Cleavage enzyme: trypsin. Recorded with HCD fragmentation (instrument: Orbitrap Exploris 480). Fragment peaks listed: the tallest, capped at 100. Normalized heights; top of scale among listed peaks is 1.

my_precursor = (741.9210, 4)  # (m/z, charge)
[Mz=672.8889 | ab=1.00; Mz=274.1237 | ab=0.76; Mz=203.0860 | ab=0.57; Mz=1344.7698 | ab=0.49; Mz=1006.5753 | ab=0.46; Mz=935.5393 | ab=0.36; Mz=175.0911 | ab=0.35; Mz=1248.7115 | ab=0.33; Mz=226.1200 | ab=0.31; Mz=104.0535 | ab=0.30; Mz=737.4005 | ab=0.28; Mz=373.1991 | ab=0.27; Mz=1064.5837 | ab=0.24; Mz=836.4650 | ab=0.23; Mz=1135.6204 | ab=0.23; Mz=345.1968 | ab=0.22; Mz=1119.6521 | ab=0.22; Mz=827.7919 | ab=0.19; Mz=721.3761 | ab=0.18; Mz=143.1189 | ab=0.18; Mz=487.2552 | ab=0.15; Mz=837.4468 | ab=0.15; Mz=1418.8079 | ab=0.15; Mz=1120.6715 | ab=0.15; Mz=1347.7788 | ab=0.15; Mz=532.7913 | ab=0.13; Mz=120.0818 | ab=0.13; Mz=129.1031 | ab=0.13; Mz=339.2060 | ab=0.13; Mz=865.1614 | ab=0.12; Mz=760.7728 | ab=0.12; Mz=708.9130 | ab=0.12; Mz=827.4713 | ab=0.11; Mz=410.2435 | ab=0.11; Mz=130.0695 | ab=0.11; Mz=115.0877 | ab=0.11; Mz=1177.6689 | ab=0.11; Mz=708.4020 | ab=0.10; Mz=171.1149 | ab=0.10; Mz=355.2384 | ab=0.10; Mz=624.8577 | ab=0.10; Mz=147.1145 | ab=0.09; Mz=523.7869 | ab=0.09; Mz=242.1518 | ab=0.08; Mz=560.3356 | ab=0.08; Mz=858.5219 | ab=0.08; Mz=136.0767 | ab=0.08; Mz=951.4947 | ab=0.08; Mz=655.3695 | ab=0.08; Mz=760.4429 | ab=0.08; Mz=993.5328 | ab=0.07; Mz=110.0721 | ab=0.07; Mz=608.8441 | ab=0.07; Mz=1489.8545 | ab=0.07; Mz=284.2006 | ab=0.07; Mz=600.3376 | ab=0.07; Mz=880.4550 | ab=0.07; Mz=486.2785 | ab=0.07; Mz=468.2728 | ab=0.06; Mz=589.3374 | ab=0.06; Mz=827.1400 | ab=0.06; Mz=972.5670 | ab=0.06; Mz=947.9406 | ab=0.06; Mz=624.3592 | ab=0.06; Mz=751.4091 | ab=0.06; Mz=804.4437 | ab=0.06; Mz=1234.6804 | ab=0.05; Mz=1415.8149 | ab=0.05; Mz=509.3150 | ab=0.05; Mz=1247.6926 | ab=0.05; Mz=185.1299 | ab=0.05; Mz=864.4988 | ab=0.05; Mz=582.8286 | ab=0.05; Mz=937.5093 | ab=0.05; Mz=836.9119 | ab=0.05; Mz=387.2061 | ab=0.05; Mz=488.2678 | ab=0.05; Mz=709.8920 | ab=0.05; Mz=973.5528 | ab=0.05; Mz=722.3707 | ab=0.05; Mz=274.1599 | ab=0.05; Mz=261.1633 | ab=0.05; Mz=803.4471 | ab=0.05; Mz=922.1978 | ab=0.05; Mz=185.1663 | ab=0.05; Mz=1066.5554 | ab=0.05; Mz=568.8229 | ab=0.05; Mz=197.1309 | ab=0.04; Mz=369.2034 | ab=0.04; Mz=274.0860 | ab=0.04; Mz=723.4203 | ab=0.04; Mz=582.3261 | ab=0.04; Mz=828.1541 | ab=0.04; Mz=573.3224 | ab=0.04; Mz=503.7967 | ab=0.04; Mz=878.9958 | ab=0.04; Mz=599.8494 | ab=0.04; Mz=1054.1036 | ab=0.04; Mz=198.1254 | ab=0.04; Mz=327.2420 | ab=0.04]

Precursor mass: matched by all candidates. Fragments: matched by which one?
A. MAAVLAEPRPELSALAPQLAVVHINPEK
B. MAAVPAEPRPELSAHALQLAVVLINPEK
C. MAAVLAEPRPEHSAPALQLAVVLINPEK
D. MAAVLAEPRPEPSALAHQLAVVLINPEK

Chosen: A (MAAVLAEPRPELSALAPQLAVVHINPEK). The b and y ions that match come to 23 for A, 6 for B, 10 for C and 10 for D.

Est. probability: 99%
Annotated peaks: y1 = 147.11, y4 = 487.26, y5 = 600.34, y6 = 737.40, y6(2+) = 369.20, y7 = 836.47, y8 = 935.54, y8(2+) = 468.27, y9 = 1006.58, y9(2+) = 503.80, y10 = 1119.65, y10(2+) = 560.34, y11(2+) = 624.36, y12 = 1344.77, y12(2+) = 672.89, y13 = 1415.81, y13(2+) = 708.40, y21(3+) = 760.44, y22(3+) = 803.45, y23(3+) = 827.14, b2 = 203.09, b3 = 274.12, b4 = 373.20, b5 = 486.28, y1-H2O = 129.10, y2-NH3(2+) = 130.07, y5-H2O = 582.33, b14-H2O(2+) = 709.89, a2 = 175.09, a4 = 345.20, int. AV-CO = 143.12, int. AV = 171.11, int. LA = 185.13, int. PQ-CO = 198.13, int. PQ = 226.12, int. QL = 242.15, int. AVL = 284.20, int. PQL = 339.21, int. AAVL = 355.24, int. LAPQ = 410.24, int. PQLAV = 509.32, imm(M) = 104.05, imm(H) = 110.07, y21(3+) M+1 = 760.77, y23(3+) M+1 = 827.47